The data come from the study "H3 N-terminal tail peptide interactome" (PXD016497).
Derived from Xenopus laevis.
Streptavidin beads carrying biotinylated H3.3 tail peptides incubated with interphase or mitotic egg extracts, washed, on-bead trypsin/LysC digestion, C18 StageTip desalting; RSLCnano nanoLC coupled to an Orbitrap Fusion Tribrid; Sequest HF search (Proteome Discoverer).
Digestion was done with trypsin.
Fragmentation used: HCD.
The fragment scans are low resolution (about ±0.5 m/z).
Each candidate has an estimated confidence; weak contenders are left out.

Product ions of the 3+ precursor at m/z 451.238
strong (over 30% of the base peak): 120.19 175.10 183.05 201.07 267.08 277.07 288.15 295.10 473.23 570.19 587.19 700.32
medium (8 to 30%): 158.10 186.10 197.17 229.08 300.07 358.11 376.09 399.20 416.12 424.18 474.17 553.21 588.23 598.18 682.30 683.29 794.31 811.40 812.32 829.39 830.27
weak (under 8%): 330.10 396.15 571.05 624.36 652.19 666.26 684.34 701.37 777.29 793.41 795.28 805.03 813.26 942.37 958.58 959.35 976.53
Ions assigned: 120.19: imm(F) | 158.10: y1-NH3+ | 175.10: y1+ | 201.07: a2+ | 229.08: b2+ | 288.15: y2+ | 358.11: b3-H2O+ | 376.09: b3+ | 399.20: y3-NH3+ | 416.12: y3+ | 473.23: y4+ | 474.17: y4+ isotope | 553.21: y9-H2O++ | 587.19: y5+ | 588.23: y5+ isotope | 652.19: b5+ | 683.29: y6-NH3+ | 684.34: y6-NH3+ isotope | 700.32: y6+ | 701.37: y6+ isotope | 811.40: y7-H2O+ | 829.39: y7+ | 830.27: y7+ isotope | 976.53: y8+
Proposed peptide: EVFFELNGQLR [0.99]
Chemical formula: C62H94N16O18; Explained intensity: 65%; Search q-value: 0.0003; Measured neutral mass: 1350.692 Da; Residues whose order the peaks leave open: E1-V2